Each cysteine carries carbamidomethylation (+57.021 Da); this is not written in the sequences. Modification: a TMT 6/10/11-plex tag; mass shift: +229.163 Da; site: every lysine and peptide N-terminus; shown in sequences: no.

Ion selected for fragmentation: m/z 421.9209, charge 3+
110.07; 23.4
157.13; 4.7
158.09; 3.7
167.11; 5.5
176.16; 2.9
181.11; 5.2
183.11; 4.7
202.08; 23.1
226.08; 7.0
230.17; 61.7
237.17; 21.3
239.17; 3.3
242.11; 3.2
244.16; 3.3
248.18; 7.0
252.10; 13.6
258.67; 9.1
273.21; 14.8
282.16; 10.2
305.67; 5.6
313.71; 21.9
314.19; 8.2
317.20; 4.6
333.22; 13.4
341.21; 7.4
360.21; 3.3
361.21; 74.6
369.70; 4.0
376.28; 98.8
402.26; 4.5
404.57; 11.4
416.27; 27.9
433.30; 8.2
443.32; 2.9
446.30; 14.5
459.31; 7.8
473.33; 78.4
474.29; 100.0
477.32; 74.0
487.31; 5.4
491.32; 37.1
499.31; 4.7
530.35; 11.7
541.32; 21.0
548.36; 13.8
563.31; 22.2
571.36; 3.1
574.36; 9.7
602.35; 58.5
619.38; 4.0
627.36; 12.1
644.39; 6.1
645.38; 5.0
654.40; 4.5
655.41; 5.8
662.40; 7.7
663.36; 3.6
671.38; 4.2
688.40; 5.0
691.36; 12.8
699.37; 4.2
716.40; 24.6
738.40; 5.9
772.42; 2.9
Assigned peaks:
376.28: y1
477.32: y2
239.17: y2(2+)
548.36: y3
662.40: y4
361.21: b1
474.29: b2
602.35: b3
716.40: b4
459.31: y2-18
530.35: y3-18
644.39: y4-18
645.38: y4-17
699.37: b4-17
333.22: a1
446.30: a2
574.36: a3
688.40: a4
230.17: cleaved tag
Putative peptide: MLQNATK
Confidence in the match: secure, 99%
Next best: none close
Modified residues: only the fixed ones
Elemental formula: C49[13C]8H100N12[15N]2O15S
Precursor error: -1.1 ppm
Intensity explained: 54%
Backbone bonds with an ion: 6 of 6
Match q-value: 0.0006
Observed mass: 1262.741 Da

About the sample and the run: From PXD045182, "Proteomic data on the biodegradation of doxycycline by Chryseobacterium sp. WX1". This sample is of Chryseobacterium sp. P567 origin. Conditions of this sample: strain: WX1; material: cells; time: 24 h; medium: doxycycline degradation medium. Proteolysis was carried out with trypsin. Spectra were acquired by HCD fragmentation; the instrument was Orbitrap Exploris 480.